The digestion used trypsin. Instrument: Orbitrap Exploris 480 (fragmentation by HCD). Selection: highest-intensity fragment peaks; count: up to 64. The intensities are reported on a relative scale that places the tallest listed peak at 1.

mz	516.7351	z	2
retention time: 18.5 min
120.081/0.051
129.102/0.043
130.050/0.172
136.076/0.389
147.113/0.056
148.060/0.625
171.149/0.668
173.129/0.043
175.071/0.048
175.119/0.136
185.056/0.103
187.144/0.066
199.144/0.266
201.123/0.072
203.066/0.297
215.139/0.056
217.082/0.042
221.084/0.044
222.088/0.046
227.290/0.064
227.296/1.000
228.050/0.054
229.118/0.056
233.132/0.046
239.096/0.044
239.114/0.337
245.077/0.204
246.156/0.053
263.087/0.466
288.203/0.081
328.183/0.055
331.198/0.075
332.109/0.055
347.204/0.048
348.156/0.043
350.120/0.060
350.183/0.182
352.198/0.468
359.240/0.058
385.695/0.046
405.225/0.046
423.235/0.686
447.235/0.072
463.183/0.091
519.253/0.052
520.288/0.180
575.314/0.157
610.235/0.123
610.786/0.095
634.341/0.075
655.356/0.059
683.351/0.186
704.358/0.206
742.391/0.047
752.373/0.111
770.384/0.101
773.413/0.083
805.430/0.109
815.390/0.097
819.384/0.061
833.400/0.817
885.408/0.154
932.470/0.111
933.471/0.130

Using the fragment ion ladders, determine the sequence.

The precursor is at m/z 516.7351, its charge is 2+, and its neutral mass is 1031.456 Da.

y ions read from the C-terminal end; the starting point is water plus a proton (19.018):
y1 148.060: +129.042 = E
y2 263.087: +115.027 = D
y3 350.120: +87.033 = S
y5 610.235: +260.115 = a gap that may be L/I + M(+15.99), or P + Y (this step gives no order)
MH+ exceeds the last y ion by 422.23, corresponding to unidentified residues

b ladder from the N-terminus, baseline proton = 1.007:
b2 239.114: +238.107 = a gap that may be H + T (this step gives no order)
b3 352.198: +113.084 = L/I
b4 423.235: +71.037 = A
b5 520.288: +97.053 = P
b6 683.351: +163.063 = Y
b7 770.384: +87.033 = S
b8 885.408: +115.024 = D
The gap from the last b ion to the whole peptide (MH+, less water) is 129.04, which corresponds to E

Reading, N- to C-terminus: <gap 238.107>LAPYSDE (unresolved stretches are given as masses). L is written for L/I.

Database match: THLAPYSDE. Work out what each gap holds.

Gap 238.107 -> TH (238.107)
Its calculated mass is 1031.456 Da, and the precursor gives 1031.456.

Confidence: confident, 99%
Peak identities: 148.060 y1 +E | 263.087 y2 +D | 350.120 y3 +S | 610.235 y5 +PY | 239.114 b2 +TH | 352.198 b3 +L | 423.235 b4 +A | 520.288 b5 +P | 683.351 b6 +Y | 770.384 b7 +S | 385.695 b7²⁺ | 885.408 b8 +D | 130.050 y1-H2O | 245.077 y2-H2O | 332.109 y3-H2O | 405.225 b4-H2O | 752.373 b7-H2O | 655.356 a6 | 742.391 a7 | 175.071 int. SD-CO | 185.056 int. SD-H2O | 203.066 int. SD | 348.156 int. PYS | 463.183 int. PYSD | 136.076 Imm-Y